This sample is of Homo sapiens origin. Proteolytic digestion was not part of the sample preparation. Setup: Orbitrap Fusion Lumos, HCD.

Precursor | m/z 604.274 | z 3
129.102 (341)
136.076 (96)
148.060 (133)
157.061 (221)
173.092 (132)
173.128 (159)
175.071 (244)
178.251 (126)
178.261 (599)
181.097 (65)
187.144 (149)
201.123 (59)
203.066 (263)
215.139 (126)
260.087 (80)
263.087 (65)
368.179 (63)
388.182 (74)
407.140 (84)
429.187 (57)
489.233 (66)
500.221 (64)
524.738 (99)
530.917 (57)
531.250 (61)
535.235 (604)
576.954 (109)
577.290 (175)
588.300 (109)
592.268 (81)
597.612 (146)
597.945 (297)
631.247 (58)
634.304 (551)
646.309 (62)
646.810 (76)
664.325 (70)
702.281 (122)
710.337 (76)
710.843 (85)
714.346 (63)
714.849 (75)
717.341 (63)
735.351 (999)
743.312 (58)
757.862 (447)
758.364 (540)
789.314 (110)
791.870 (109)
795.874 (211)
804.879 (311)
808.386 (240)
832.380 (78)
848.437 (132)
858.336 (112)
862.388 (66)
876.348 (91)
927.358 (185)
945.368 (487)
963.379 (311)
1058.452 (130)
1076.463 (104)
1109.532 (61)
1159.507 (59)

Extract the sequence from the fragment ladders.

Charge 3+ and m/z 604.274 put the neutral mass of the precursor at 1809.800 Da.

Reading the y ions from the C-terminus, with water plus a proton (19.018) as the start:
y1 148.060: +129.042 = E
y2 263.087: +115.027 = D
y4 407.140: +144.053 = a gap consistent with G + S
y5 535.235: +128.095 = K
y6 634.304: +99.069 = V
y7 735.351: +101.047 = T
y8 848.437: +113.086 = L/I
y? 1109.532: +261.095 = a gap consistent with F + N, or M(+15.99) + N
Beyond the last y ion, up to the whole peptide (MH+): 701.28 = a stretch of undetermined residues

With a proton (1.007) as the starting point, the b ladder from the N-terminus reads:
b2 203.066: +202.059 = a gap consistent with A + M, or C + V, or D + S
b3 260.087: +57.021 = G
b? 631.247: +371.160 = a stretch of undetermined residues
b? 702.281: +71.034 = A
b? 789.314: +87.033 = S
b? 876.348: +87.034 = S
b? 963.379: +87.031 = S
b? 1076.463: +113.084 = L/I

Putting the steps together: (202.059 Da)G(371.160 Da)ASSSLTVK(144.053 Da)DE. This is not a full sequence. L is written for L/I.

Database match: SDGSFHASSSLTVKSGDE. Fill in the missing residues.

Gap 202.059 -> SD (202.059)
Gap 371.160 -> SFH (371.159)
Gap 144.053 -> SG (144.053)
The peptide's calculated mass is 1809.802 Da.

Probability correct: 99%
Peak identities: {"y1": 148.060, "internal SL-28": 173.128, "a2": 175.071, "internal LT-28": 187.144, "internal SL": 201.123, "b2": 203.066, "internal LT": 215.139, "b3": 260.087, "y2": 263.087, "y7^2+": 368.179, "internal KSGD": 388.182, "y4": 407.140, "internal GSFH": 429.187, "y5": 535.235, "b6": 631.247, "y6": 634.304, "b7": 702.281, "y7-18": 717.341, "y7": 735.351, "b8": 789.314, "y16-18^2+": 795.874, "y16^2+": 804.879, "b17^2+": 832.380, "y8": 848.437, "b9-18": 858.336, "y17^2+": 862.388, "b9": 876.348, "b10-18": 945.368, "b10": 963.379, "b11-18": 1058.452, "b11": 1076.463, "y11": 1109.532, "b12-18": 1159.507}